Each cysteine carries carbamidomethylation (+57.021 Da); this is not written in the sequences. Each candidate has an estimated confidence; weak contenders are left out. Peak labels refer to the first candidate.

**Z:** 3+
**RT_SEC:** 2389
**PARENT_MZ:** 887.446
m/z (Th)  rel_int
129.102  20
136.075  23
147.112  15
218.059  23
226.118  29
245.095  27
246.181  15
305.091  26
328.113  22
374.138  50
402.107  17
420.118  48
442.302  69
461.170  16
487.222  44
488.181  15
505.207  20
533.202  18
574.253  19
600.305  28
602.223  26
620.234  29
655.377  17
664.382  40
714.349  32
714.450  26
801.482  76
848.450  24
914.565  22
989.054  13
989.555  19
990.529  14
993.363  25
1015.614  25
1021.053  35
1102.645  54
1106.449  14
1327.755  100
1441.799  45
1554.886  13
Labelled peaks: {"147.112": "y(1) +K", "246.181": "y(2) +V", "442.302": "y(4) +PV", "714.450": "y(7) +GSK", "801.482": "y(8) +S", "914.565": "y(9) +I", "1015.614": "y(10) +T", "1102.645": "y(11) +S", "1327.755": "y(13) +PQ", "664.382": "y(13)(2+)", "1441.799": "y(14) +N", "1554.886": "y(15) +I", "1021.053": "y(19)(2+)", "218.059": "b(2) +CG", "305.091": "b(3) +S", "420.118": "b(4) +D", "533.202": "b(5) +L", "620.234": "b(6) +S", "993.363": "b(9) +PM[Oxidation]E", "1106.449": "b(10) +L", "129.102": "y(1)-18", "655.377": "y(13)-18(2+)", "989.054": "y(19)-64(2+)", "402.107": "b(4)-18", "602.223": "b(6)-18", "505.207": "a(5)", "226.118": "internal PQ", "245.095": "internal PM[Oxidation]", "374.138": "internal PM[Oxidation]E", "461.170": "internal SPM[Oxidation]E", "487.222": "internal PM[Oxidation]EL", "600.305": "internal PM[Oxidation]ELI", "714.349": "internal PM[Oxidation]ELIN", "989.555": "y(19)-64(2+) isotope"}
Top hit: CGSDLSPM[Oxidation]ELINPQSTISGSKPVVK
P(correct): 0.99
PTMs: oxidation on M8 | Chemical formula: C112H190N30O40S2 | From protein: Methionine--tRNA ligase (metG, A0A2M8TIC0) | Taxon: Prevotella intermedia | Order taken from the database: C1-G2, P7-E9, P13-Q14, G19-K21, P22-V23

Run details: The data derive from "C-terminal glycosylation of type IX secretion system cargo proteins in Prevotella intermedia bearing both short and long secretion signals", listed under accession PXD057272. Sampled organism(s): Prevotella intermedia ATCC 25611 = DSM 20706. Experimental condition: strain: ATCC 25611; medium: brain-heart infusion and tryptic soy broth with hemin, vitamin K and cysteine; time: 24 h growth. Proteins were subjected to digestion with trypsin. Data were collected on Orbitrap Fusion Lumos.